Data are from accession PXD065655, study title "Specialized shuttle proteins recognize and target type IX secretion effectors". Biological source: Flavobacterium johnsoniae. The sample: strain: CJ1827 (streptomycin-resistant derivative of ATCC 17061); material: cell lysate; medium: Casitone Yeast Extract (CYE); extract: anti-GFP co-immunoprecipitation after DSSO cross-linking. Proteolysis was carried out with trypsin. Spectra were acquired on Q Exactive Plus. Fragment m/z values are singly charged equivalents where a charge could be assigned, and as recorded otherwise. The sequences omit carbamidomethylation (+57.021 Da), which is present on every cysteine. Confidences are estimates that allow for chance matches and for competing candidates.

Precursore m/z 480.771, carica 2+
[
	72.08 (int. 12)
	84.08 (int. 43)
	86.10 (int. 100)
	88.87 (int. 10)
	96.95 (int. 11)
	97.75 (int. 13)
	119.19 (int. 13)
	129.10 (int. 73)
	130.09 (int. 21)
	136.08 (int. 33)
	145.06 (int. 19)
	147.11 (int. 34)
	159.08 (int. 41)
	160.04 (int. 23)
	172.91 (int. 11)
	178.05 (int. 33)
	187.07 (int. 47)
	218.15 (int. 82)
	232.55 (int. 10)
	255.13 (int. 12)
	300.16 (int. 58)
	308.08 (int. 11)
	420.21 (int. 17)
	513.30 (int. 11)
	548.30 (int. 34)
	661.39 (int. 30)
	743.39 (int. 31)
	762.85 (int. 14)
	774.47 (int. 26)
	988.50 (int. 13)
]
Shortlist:
1) DALIKSDAK, probability 99%
Explained intensity: 72% | Bonds covered: 6 of 8 | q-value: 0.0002
Peak labels: 84.08 is imm K-NH3, 86.10 is imm L/I, 129.10 is y1-H2O, 130.09 is y1-NH3, 147.11 is y1, 159.08 is a2, 187.07 is b2, 218.15 is y2, 300.16 is b3, 420.21 is y4, 548.30 is y5, 661.39 is y6, 743.39 is b7, 774.47 is y7